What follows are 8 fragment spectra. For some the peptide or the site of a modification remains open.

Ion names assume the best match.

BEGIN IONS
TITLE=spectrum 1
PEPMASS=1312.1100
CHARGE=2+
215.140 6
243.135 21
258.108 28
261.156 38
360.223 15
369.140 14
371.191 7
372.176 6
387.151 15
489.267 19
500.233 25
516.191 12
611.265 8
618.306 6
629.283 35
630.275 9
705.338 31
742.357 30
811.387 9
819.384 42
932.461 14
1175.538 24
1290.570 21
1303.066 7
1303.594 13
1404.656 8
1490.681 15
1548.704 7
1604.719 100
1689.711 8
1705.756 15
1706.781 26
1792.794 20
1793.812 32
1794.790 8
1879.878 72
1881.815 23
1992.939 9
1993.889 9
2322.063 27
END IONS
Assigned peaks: 261.156 is y2 | 360.223 is y3 | 489.267 is y4 | 618.306 is y5 | 705.338 is y6 | 819.384 is y7 | 932.461 is y8 | 1175.538 is y10 | 1290.570 is y11 | 1490.681 is y13 | 1604.719 is y15 | 1705.756 is y16 | 1792.794 is y17 | 1879.878 is y18 | 1992.939 is y19 | 243.135 is b2 | 372.176 is b3 | 500.233 is b4 | 629.283 is b5 | 742.357 is b6 | 611.265 is b5-H2O | 811.387 is b7-H2O | 215.140 is a2 | 258.108 is internal EQ | 369.140 is internal EEQ-H2O | 371.191 is internal QEL | 387.151 is internal EEQ | 516.191 is internal EEQE | 1793.812 is y17 isotope
Assignment: IEEQELSSTGGSLDNELNSEEVNK isolated at M+2
P(correct): 99%
Formula: C106H173N29O48; Matched intensity: 83%; Neutral mass: 2622.205 Da (M+2 peak)

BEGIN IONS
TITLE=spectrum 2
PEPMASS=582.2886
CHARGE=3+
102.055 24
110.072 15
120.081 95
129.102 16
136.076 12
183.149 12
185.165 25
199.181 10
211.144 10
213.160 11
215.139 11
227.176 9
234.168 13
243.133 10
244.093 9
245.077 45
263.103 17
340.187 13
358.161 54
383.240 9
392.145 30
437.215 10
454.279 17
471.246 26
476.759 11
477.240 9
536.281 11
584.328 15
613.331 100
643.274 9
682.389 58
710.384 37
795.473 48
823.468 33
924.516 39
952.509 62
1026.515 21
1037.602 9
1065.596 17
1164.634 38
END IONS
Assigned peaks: 471.246 is y9^2 | 102.055 is immonium E
Assignment: NSIDC[Carbamidomethyl]TLILTEGDSAK[Label:13C(6)15N(2)]
P(correct): 35%
Neutral mass: 1743.844 Da

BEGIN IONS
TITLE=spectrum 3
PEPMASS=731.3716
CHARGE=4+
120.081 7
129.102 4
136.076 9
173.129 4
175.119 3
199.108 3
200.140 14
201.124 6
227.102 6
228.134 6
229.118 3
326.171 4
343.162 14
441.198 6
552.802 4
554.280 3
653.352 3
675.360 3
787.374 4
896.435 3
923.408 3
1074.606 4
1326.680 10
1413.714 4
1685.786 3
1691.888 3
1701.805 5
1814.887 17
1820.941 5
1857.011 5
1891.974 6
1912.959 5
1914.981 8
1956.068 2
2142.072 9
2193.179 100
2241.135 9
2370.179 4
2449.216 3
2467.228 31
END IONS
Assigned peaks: 175.119 is y1 | 675.360 is y5 | 1326.680 is y11 | 1413.714 is y12 | 787.374 is y13^2 | 1701.805 is y14 | 1814.887 is y15 | 2142.072 is y18 | 2241.135 is y19 | 2370.179 is y20 | 2467.228 is y21 | 228.134 is b2 | 343.162 is b3 | 896.435 is b8 | 2449.216 is y21-H2O | 200.140 is a2 | 199.108 is internal PE-CO | 201.124 is internal LD-CO | 227.102 is internal PE | 229.118 is internal LD | 326.171 is internal DIP | 441.198 is internal PEVD | 554.280 is internal PEVDL | 653.352 is internal PEVDLV | 136.076 is immonium Y
Assignment: [Carbamidomethyl]-GLDIPEVDLVIQC[Carbamidomethyl]SPPKDVDSYIHR
P(correct): 70%
Neutral mass: 2921.457 Da

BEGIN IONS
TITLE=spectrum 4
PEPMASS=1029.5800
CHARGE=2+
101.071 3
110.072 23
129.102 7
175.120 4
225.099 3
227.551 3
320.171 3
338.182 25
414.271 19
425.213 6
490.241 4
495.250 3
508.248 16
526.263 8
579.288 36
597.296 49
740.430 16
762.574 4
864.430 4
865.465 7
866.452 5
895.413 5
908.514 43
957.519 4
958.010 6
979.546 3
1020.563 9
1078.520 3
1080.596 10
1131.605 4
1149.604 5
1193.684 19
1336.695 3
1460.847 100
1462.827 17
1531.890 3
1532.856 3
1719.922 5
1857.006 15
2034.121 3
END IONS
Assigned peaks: 414.271 is y4 | 740.430 is y7 | 908.514 is y9 | 979.546 is y10 | 1080.596 is y11 | 1193.684 is y12 | 1460.847 is y15 | 1531.890 is y16 | 1857.006 is y19 | 338.182 is b3 | 425.213 is b4 | 526.263 is b5 | 597.296 is b6 | 1149.604 is b12 | 129.102 is y1-H2O | 320.171 is b3-H2O | 508.248 is b5-H2O | 579.288 is b6-H2O | 1131.605 is b12-H2O | 1020.563 is p-NH3^2 | 225.099 is internal HS | 101.071 is immonium Q | 110.072 is immonium H
Assignment: SLHSTAPAVLTAPAPTQPVAK isolated at M+1
P(correct): 99%
Formula: C92H153N25O28; Matched intensity: 84%; Neutral mass: 2057.145 Da (M+1 peak)

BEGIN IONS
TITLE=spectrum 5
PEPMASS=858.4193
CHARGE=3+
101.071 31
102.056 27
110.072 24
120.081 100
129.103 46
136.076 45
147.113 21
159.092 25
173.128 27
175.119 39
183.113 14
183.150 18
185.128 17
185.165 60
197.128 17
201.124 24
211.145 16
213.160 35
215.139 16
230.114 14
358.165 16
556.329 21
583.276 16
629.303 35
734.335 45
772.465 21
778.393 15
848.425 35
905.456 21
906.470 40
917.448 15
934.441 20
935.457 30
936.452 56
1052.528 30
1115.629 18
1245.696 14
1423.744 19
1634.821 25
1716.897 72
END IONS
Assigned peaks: 175.119 is y1 | 905.456 is y8 | 1052.528 is y9 | 936.452 is b8 | 358.165 is b3-H2O | 102.056 is immonium E | 120.081 is immonium F
Assignment: MLMFVNISPLEEN[Deamidated]FSESLNSLR isolated at M+2
P(correct): 20%
Also possible: MLMFVN[Deamidated]ISPLEENFSESLNSLR isolated at M+2 5%
Neutral mass: 2572.236 Da (M+2 peak)

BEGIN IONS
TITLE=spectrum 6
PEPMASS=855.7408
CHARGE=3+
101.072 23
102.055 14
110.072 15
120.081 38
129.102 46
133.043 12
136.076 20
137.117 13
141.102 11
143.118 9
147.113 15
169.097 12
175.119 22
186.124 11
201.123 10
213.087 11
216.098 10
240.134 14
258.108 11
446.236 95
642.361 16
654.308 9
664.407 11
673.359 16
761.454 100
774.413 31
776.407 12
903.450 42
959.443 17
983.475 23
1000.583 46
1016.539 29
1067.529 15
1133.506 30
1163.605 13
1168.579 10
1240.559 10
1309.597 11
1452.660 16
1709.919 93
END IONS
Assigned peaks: 175.119 is y1 | 446.236 is y4 | 673.359 is y6 | 774.413 is y7 | 903.450 is y8 | 1016.539 is y9 | 1163.605 is y10 | 1452.660 is y12 | 983.475 is b9 | 1240.559 is b11 | 654.308 is b6-H2O | 102.055 is a1 | 101.072 is immonium Q | 120.081 is immonium F | 133.043 is immonium C(cam)
Assignment: EGVKEEPDVQEC[Carbamidomethyl]FLETNIPSSR isolated at M+2
P(correct): 90%
Formula: C108H171N29O41S; Matched intensity: 41%; Protein match: Histone acetyltransferase (KAT6A, A0A8V0Z594); Position in protein: 1242-1263; Neutral mass: 2564.201 Da (M+2 peak)

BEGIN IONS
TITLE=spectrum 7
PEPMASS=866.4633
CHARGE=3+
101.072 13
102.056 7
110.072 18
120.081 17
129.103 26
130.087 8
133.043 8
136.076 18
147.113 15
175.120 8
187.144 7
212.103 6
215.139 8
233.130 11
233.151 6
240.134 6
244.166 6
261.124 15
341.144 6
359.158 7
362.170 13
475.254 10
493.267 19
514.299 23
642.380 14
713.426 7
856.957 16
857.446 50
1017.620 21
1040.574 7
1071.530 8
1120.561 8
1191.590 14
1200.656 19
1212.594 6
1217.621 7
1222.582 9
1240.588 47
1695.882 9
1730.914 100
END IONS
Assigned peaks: 147.113 is y1 | 244.166 is y2 | 1017.620 is y10 | 1120.561 is b11 | 1191.590 is b12 | 129.103 is y1-H2O | 130.087 is y1-NH3 | 101.072 is immonium Q | 110.072 is immonium H
Assignment: AAQHQVNQTAAAAMALPPGALQPLPK isolated at M+3
P(correct): 50%
Also possible: AAQHQVNQTAAAAMALPPGALQ[Deamidated]PLPK isolated at M+2 5%
The extra dalton could be deamidation or an isotope peak.
Neutral mass: 2596.368 Da (M+3 peak)

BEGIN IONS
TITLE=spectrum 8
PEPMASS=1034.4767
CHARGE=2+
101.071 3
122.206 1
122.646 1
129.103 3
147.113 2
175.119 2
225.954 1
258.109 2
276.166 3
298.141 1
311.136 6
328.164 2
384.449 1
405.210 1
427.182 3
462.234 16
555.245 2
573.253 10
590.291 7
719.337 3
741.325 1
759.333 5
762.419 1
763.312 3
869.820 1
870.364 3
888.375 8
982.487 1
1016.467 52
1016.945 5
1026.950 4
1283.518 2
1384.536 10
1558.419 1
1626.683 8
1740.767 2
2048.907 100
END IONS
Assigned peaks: 175.119 is y1 | 276.166 is y2 | 405.210 is y3 | 763.312 is y6 | 1283.518 is y10 | 1384.536 is y11 | 1626.683 is y13 | 328.164 is b3 | 311.136 is b3-NH3 | 101.071 is a1
Assignment: QAQLNKTEFEDQDDETR isolated at M+1
P(correct): 90%
Formula: C84H131N25O36; Matched intensity: 15%; Protein match: BMS1, ribosome biosis factor (BMS1, A0A8V0YGR9); Position in protein: 882-898; Neutral mass: 2066.939 Da (M+1 peak)

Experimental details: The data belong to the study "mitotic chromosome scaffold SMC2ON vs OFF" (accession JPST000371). The sample was taken from Gallus gallus. Digestion: trypsin. Mass spectrometer: LTQ Orbitrap Velos.